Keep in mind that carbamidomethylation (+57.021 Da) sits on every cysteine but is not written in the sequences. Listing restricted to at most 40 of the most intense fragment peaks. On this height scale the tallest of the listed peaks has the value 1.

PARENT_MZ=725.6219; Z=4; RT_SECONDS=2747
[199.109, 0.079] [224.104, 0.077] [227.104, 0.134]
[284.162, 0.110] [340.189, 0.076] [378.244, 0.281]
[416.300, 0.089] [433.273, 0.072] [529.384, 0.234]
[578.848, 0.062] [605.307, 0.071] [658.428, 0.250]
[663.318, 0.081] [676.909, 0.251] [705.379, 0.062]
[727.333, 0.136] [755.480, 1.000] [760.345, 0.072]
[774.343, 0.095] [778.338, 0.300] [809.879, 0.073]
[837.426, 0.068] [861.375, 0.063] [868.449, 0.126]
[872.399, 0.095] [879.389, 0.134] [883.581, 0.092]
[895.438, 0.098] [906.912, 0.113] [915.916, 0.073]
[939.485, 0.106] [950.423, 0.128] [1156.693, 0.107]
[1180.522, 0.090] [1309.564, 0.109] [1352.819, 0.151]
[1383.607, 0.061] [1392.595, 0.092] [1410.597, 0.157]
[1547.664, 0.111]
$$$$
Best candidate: VYREDDTATEETHPVSWKPEIIKR
Confidence in the match: 0.99
Modified residues: none | Formula: C128H199N35O42 | Mass error: +2.5 ppm | Bond coverage: 15 of 23 | Measured neutral mass: 2898.458 Da
Fragment assignments:
ion	m/z
y6	755.480
b6	778.338
y6(2+)	378.244
y11(2+)	676.909
y5	658.428
y4	529.384
b12	1410.597
y11	1352.819
internal PE	227.104
b7	879.389
b8	950.423
b16-18(2+)	906.912
b13	1547.664
internal PVS	284.162
b11	1309.564
y9	1156.693
b13(2+)	774.343
b15(2+)	872.399
b12-18	1392.595
y7	883.581
b10	1180.522
y3	416.300
b5	663.318
internal PE-28	199.109
internal PEI	340.189
b16(2+)	915.916
b7-18	861.375
y9(2+)	578.848

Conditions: The material is from Homo sapiens. Recorded for this sample: material: cultured colon cancer cells; method: Q Exactive LC-MS/MS. The sample was digested using trypsin. For these spectra the fragmentation method was HCD.